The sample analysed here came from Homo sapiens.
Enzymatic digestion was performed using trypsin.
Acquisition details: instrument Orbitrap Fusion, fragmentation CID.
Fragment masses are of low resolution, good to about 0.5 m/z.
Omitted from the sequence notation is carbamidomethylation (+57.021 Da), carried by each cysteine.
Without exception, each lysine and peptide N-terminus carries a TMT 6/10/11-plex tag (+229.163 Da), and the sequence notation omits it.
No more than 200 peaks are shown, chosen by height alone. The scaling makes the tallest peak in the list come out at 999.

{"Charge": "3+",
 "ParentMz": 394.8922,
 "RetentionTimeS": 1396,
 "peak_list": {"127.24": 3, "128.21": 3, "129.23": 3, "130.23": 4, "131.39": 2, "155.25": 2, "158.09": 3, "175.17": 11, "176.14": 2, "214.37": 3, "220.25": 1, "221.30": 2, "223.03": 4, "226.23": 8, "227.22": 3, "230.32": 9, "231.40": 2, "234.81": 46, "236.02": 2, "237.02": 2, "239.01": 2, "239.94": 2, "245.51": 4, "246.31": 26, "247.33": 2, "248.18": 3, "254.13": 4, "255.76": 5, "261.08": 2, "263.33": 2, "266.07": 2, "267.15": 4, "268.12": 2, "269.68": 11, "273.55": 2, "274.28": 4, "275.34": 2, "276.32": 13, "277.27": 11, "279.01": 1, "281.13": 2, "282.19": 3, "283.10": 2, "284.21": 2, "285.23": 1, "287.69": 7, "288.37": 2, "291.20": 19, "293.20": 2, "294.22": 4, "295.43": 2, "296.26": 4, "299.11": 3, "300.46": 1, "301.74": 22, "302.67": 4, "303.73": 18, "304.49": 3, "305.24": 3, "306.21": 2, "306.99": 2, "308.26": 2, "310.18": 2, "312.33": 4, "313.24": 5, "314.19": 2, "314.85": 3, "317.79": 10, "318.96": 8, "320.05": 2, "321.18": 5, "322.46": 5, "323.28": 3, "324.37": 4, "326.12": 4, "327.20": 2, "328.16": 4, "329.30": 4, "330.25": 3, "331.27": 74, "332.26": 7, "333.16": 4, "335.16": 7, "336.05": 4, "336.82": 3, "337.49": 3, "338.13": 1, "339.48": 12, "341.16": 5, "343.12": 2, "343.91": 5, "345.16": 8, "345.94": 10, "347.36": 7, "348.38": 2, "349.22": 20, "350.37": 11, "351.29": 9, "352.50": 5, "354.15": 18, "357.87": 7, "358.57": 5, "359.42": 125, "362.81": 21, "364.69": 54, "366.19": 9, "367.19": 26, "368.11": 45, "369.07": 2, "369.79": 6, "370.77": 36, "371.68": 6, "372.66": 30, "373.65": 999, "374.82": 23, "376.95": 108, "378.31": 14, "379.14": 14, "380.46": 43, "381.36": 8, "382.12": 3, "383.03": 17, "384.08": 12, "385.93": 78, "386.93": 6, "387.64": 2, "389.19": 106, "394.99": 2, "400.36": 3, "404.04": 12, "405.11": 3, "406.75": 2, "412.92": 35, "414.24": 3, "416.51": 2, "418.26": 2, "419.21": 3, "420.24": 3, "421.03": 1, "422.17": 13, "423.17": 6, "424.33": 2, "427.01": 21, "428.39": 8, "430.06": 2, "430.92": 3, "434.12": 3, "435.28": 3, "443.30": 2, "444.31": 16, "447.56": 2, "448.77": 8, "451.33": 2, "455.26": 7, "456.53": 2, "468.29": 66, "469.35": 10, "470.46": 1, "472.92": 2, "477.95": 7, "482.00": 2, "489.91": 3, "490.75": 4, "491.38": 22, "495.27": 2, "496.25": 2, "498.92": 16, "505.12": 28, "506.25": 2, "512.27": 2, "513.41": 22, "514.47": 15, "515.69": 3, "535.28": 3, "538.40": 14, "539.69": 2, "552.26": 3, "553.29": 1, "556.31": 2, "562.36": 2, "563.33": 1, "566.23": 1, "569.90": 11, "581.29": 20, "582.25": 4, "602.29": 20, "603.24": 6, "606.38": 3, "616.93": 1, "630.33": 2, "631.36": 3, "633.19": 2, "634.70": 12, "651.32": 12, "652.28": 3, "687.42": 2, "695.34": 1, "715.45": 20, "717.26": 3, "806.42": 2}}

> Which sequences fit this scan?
{"M(ox)PQLHGVR": "98%"}

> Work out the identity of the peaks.
331.27,y3
468.29,y4
234.81,y4++
376.95,b1
427.01,b5++
505.12,b7++
389.19,p-H2O+++
469.35,y4 M+1

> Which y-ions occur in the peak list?
y3 and y4.

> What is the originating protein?
ORM1-like protein 1 (ORMDL1, Q9P0S3), residues 139 to 146.

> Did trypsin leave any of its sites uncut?
None.

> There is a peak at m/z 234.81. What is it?
The peak at m/z 234.81 is assigned to y4++, which represents the last 4 residues (HGVR), charge 2+.